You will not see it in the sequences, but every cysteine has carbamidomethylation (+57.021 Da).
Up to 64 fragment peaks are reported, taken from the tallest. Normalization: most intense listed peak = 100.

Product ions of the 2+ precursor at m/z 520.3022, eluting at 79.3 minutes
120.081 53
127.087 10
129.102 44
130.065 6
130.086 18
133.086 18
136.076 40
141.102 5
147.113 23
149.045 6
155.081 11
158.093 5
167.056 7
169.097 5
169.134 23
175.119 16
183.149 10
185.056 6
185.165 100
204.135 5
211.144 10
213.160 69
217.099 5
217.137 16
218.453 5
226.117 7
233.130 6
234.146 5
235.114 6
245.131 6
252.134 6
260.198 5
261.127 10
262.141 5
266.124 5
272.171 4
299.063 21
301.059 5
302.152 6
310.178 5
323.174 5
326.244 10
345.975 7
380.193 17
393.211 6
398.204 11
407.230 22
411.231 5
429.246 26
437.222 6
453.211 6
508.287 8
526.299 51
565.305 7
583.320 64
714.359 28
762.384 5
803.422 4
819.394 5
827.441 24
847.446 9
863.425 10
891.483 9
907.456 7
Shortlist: {"IVLMGPPGAGK": "high, 99%"}
Modified residues: none; Molecular formula: C47H82N12O12S; Monoisotopic mass: 1038.5896 Da; Matched intensity: 56%; Backbone bonds with an ion: 7 of 10; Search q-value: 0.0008; From protein: Adenylate kinase (adk1, Q4WJ21); Protein positions: 45-55; Organism: Aspergillus fumigatus
Assigned peaks: 127.087 internal GP-CO | 129.102 y1-H2O | 130.086 y1-NH3 | 147.113 y1 | 155.081 internal GP | 185.165 a2 | 204.135 y2 | 213.160 b2 | 217.137 internal LM-CO | 226.117 internal PGA | 245.131 internal LM | 252.134 internal GPP | 302.152 internal LMG | 323.174 internal PPGA | 326.244 b3 | 380.193 internal PPGAG | 429.246 y5 | 526.299 y6 | 583.320 y7 | 714.359 y8 | 827.441 y9

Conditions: The biological material was derived from Aspergillus fumigatus CEA10. Conditions of this sample: strain: CEA10; extract: SDS buffer extract. Proteins were digested with trypsin. Analysis was carried out on Q Exactive HF.